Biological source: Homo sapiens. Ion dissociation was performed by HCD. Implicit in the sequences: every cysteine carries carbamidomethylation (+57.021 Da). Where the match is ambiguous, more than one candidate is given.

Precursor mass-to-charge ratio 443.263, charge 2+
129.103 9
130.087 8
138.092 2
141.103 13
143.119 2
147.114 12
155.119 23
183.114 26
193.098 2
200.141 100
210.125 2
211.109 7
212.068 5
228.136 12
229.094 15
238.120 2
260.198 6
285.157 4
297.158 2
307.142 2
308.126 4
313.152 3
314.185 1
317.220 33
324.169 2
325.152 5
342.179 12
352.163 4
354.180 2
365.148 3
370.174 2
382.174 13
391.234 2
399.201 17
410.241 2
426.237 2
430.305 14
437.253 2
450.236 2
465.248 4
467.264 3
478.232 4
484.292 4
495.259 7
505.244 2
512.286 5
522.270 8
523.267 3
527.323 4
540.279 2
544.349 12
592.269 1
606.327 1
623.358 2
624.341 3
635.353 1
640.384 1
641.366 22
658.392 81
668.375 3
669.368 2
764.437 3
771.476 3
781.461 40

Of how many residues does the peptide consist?
8 residues long.

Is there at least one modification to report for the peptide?
No, nothing to report.

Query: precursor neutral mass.
In daltons, 884.511, from (m/z − 1.00728) × 2.

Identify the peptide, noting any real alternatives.
1) NINNIGIK, probability 99%

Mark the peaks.
y1-H2O 129.103
y1-NH3 130.087
y1 147.114
a2 200.141
b2-H2O 210.125
b2-NH3 211.109
b2 228.136
internal-NN 229.094
y2 260.198
internal-NIG 285.157
a3 314.185
y3 317.220
b3-H2O 324.169
b3-NH3 325.152
b3 342.179
internal-NNIG 399.201
y4 430.305
y5-NH3 527.323
y5 544.349
y6-NH3 641.366
y6 658.392
y7 771.476